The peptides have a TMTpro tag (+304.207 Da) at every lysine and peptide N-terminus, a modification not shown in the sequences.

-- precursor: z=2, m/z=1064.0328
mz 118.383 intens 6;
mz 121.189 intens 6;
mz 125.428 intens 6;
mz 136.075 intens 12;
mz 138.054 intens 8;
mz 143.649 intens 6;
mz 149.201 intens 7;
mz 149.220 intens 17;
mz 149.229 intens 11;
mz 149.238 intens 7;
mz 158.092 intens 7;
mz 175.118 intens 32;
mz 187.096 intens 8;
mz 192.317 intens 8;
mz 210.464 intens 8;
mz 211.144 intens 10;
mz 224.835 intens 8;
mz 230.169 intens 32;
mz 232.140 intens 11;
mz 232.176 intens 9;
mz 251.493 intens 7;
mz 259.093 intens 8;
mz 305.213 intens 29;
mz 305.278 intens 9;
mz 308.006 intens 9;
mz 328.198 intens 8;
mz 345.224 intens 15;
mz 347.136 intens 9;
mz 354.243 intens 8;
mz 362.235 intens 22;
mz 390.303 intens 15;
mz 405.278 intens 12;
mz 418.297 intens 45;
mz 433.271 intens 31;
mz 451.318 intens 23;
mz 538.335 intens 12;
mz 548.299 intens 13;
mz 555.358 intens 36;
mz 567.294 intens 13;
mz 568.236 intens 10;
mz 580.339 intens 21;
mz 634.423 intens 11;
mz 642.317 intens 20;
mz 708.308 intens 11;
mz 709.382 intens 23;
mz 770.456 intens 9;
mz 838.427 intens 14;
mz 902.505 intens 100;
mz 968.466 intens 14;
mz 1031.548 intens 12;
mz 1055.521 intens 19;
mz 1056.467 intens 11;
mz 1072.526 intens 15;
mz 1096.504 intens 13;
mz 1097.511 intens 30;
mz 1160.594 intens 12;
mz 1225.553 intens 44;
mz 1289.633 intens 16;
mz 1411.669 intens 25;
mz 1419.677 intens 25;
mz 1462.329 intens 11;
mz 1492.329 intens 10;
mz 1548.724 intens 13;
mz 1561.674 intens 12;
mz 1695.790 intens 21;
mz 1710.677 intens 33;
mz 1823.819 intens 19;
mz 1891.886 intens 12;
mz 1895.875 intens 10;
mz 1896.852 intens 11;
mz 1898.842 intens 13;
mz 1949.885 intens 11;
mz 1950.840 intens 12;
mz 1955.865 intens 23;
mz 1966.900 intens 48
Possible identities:
* GAFEEEEEPSYPILGR | 0.99
Molecular formula: C89[13C]7H144N20[15N]2O32
Error: +0.8 ppm
Explained intensity: 40%
Bonds covered: 12 of 15
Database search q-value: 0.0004
Measured neutral mass: 2126.051 Da
Order taken from the database: P9-Y11, P12-I13
Assigned peaks:
136.075: Y immonium
158.092: y1-NH3
175.118: y1
232.140: y2
305.213: cleaved tag
328.198: y3-NH3
345.224: y3
362.235: b1
405.278: a2
433.271: b2
538.335: y5-NH3
555.358: y5
580.339: b3
709.382: b4
838.427: b5
902.505: y8
1031.548: y9
1055.521: precursor-NH3^2+
1096.504: b7
1160.594: y10
1225.553: b8
1289.633: y11

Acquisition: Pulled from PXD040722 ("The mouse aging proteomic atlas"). In terms of species, the sample is from Mus musculus. Sample conditions: strain: C57BL/6J; genotype: wild type; mixed in run: ages 6, 15, 24 and 30 months. The peptides result from digestion with trypsin. MS/MS acquired on Orbitrap Fusion Lumos.